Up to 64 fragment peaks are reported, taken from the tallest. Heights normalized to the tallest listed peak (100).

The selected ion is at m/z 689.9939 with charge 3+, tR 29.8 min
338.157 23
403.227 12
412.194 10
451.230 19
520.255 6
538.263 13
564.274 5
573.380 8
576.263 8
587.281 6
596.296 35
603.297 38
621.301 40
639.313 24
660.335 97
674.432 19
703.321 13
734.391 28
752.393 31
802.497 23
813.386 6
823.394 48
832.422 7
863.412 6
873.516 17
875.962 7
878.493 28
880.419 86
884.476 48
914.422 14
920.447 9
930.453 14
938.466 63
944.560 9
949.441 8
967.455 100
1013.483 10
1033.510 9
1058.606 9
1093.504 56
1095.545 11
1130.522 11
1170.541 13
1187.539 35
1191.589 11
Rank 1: AHELSTIEGYSGYGAEQGAK, very high
Theoretical neutral mass: 2066.9545 Da | Precursor error: +2.6 ppm | Explained intensity: 61% | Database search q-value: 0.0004 | Protein: LL-diaminopimelate aminotransferase, chloroplastic (DAP, Q93ZN9) | Residues: 117-136 | Residues the ladder does not order: A1-H2, E3-L4, G14-E16, Q17-K20
Matched peaks: 967.455 -> y10+ | 660.335 -> y7+ | 880.419 -> y9+ | 938.466 -> b9+ | 823.394 -> y8+ | 621.301 -> b6-H2O+ | 1187.539 -> y12+ | 752.393 -> b7+ | 734.391 -> b7-H2O+ | 639.313 -> b6+ | 451.230 -> b4+ | 930.453 -> y18++ | 538.263 -> b5+ | 1170.541 -> b11-H2O+ | 403.227 -> y4+ | 1130.522 -> y11+ | 412.194 -> y8++ | 920.447 -> b9-H2O+ | 949.441 -> y10-H2O+ | 863.412 -> b8-H2O+ | 520.255 -> b5-H2O+

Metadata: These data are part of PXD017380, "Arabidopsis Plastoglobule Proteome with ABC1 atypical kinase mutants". The biological material was derived from Arabidopsis thaliana. Recorded for this sample: strain: Col-0; time: 2.5 weeks growth; medium: soil, 16 hour photoperiod. Enzyme used for proteolysis: trypsin. MS used: Q Exactive.